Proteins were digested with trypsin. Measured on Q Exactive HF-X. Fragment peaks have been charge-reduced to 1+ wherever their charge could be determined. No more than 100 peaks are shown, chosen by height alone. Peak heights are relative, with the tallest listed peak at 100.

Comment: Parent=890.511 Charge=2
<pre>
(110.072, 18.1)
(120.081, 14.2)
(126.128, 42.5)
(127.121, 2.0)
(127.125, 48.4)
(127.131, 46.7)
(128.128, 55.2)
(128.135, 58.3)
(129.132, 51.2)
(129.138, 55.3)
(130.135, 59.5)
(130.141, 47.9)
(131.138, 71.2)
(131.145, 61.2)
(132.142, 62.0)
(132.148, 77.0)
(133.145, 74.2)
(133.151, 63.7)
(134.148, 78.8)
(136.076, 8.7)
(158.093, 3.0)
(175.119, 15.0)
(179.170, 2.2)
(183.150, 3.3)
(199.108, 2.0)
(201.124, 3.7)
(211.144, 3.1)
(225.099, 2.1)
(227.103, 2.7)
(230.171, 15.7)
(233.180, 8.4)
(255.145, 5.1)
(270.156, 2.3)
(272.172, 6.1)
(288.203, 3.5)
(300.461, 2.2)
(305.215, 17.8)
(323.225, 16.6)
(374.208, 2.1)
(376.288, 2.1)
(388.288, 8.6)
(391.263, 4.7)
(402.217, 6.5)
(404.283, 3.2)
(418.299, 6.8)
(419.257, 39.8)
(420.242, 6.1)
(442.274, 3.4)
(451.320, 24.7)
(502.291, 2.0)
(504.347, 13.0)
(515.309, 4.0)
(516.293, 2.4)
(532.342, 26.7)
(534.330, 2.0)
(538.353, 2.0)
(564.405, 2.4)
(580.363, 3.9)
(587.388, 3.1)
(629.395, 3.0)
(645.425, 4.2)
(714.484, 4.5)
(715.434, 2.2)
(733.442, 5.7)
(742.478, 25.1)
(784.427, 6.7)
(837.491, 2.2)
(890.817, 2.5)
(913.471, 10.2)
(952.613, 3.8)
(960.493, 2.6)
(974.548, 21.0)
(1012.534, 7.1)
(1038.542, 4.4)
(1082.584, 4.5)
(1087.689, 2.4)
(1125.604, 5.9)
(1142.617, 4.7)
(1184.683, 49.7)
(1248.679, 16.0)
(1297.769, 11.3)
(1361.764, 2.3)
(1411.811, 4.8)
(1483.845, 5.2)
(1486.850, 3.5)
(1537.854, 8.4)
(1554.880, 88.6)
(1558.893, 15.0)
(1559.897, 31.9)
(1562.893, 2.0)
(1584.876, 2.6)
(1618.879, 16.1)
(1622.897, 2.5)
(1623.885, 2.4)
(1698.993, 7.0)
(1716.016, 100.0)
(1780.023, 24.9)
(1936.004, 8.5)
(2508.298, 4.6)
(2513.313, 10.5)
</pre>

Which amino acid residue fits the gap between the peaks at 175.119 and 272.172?
Gap: 97.053 | Match: proline (P) | Residue mass: 97.053

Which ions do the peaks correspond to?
{"175.119": "y1", "272.172": "y2", "1038.542": "y8", "1248.679": "y10", "419.257": "b1", "532.342": "b2", "629.395": "b3", "742.478": "b4", "952.613": "b6", "158.093": "y1-NH3", "255.145": "y2-NH3", "402.217": "y3-NH3", "974.548": "y8-CH4SO", "1184.683": "y10-CH4SO", "1297.769": "y11-CH4SO", "391.263": "a1", "504.347": "a2", "714.484": "a4", "1780.023": "precursor", "374.208": "internal PIY", "120.081": "imm. F", "136.076": "imm. Y", "305.215": "cleaved tag", "126.128": "tag reporter", "127.121": "tag reporter", "127.125": "tag reporter", "127.131": "tag reporter", "128.128": "tag reporter", "128.135": "tag reporter", "129.132": "tag reporter", "129.138": "tag reporter", "130.135": "tag reporter", "130.141": "tag reporter", "131.138": "tag reporter", "131.145": "tag reporter", "132.142": "tag reporter", "132.148": "tag reporter", "133.145": "tag reporter", "133.151": "tag reporter", "134.148": "tag reporter"}

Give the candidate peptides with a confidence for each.
[TMTpro]-NLPIPIYM[Oxidation]VFPR (confidence 99%)